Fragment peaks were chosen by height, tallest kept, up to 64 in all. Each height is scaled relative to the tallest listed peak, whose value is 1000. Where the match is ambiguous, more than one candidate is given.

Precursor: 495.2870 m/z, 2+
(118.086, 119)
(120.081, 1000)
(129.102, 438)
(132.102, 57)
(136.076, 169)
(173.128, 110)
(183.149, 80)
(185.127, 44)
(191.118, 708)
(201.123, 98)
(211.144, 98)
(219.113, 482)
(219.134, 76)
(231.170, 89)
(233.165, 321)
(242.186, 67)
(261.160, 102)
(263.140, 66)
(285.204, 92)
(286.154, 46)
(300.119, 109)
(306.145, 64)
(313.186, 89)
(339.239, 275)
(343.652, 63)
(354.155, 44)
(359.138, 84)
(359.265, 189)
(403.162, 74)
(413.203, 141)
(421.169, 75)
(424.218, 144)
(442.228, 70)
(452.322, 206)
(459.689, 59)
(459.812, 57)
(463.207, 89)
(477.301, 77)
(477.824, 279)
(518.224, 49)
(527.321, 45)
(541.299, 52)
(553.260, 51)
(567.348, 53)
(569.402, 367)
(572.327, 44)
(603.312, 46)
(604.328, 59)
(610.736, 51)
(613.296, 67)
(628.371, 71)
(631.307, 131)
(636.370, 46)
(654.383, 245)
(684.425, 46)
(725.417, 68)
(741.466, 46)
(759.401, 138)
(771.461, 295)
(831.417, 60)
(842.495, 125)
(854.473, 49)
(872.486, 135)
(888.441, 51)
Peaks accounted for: y1 = 118.09, y2 = 231.17, y3 = 359.27, y5 = 569.40, y5^2+ = 285.20, y6 = 684.43, y7 = 771.46, y8 = 842.50, b2 = 219.11, b3 = 306.15, b4 = 421.17, b5 = 518.22, b6 = 631.31, b7 = 759.40, b8 = 872.49, b4-H2O = 403.16, b6-H2O = 613.30, b8-H2O = 854.47, a2 = 191.12, a6 = 603.31, int. PI-CO = 183.15, int. PI = 211.14, int. IK = 242.19, int. SDP = 300.12, int. PIK = 339.24, int. SDPI = 413.20, int. PIKI = 452.32, imm. F = 120.08
Proposed peptide: FASDPIKIV
Certainty: almost certain, 99%
Mods: none
Formula: C47H76N10O13
Matched intensity: 60%
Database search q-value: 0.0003
From protein: Ethanolamine-phosphate phospho-lyase (ETNPPL, Q8TBG4)
Residues: 26-34
Protein's organism: Homo sapiens
Residues the ladder does not order: none

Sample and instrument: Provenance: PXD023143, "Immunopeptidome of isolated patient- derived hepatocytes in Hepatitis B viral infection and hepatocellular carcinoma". The sample comes from Homo sapiens. Protease treatment was omitted before the peptides were measured. Instrument: Orbitrap Fusion Lumos; fragmentation: HCD.